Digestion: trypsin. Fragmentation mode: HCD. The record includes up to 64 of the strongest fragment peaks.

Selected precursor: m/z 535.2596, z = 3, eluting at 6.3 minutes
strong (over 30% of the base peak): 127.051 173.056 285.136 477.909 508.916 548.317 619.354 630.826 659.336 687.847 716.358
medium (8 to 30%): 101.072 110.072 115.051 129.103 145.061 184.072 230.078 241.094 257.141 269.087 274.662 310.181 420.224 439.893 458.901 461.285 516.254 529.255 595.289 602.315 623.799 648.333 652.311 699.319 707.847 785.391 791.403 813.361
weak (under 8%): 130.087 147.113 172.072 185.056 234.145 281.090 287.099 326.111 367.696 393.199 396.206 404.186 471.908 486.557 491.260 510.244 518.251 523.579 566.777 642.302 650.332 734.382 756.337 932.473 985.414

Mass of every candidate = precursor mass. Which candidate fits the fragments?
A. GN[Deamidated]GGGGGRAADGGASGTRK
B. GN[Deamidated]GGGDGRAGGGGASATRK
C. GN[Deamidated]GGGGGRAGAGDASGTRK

Option C, GN[Deamidated]GGGGGRAGAGDASGTRK. b and y ions that find a matching peak: 16 for A, 9 for B and 20 for C.

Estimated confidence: 99%
Assignments: 147.11: y1; 461.29: y4; 548.32: y5; 274.66: y5²⁺; 619.35: y6; 310.18: y6²⁺; 734.38: y7; 367.70: y7²⁺; 791.40: y8; 396.21: y8²⁺; 602.32: y13²⁺; 630.83: y14²⁺; 659.34: y15²⁺; 687.85: y16²⁺; 458.90: y16³⁺; 716.36: y17²⁺; 477.91: y17³⁺; 516.25: y18³⁺; 173.06: b2; 230.08: b3; 287.10: b4; 813.36: b11; 985.41: b13; 129.10: y1-H2O; 130.09: y1-NH3; 650.33: y15-H2O²⁺; 707.85: y17-NH3²⁺; 269.09: b4-H2O; 326.11: b5-H2O; 145.06: a2; 529.26: precursor-H2O³⁺; 115.05: GG internal; 172.07: GGG internal